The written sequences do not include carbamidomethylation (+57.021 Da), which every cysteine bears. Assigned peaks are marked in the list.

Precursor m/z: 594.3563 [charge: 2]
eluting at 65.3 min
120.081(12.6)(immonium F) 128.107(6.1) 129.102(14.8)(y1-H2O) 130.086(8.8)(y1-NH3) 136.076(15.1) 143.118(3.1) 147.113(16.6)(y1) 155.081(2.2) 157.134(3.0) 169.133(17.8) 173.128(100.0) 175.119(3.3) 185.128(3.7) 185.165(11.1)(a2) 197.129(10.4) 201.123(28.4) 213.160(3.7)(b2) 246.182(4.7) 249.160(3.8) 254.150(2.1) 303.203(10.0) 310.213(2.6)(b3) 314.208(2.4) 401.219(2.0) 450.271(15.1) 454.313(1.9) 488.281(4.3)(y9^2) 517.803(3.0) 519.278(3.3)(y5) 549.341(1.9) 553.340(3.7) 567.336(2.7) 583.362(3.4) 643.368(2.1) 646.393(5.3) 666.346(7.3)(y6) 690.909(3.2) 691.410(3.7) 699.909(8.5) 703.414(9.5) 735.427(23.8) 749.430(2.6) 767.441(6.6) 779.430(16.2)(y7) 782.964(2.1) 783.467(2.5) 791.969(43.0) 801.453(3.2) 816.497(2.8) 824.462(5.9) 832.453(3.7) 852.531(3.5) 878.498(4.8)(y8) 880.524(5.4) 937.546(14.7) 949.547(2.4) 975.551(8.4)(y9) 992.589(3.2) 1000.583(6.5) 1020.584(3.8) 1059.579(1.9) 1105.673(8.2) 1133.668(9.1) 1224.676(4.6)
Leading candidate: IVPVLFGSVEK (prob. 98%)
PTMs: none
Molecular formula: C57H94N12O15
Calculated mass: 1186.6962 Da
Intensity explained: 21%
Cleavages seen: 6 of 10
Order not fixed by the main ion series: I1-V2, G7-E10

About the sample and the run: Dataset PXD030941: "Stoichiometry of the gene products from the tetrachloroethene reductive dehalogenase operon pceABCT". The biological source of the sample is Dehalobacter restrictus. The enzyme used for digestion was trypsin. Tandem mass spectra were obtained on Orbitrap Exploris 480 by means of HCD fragmentation.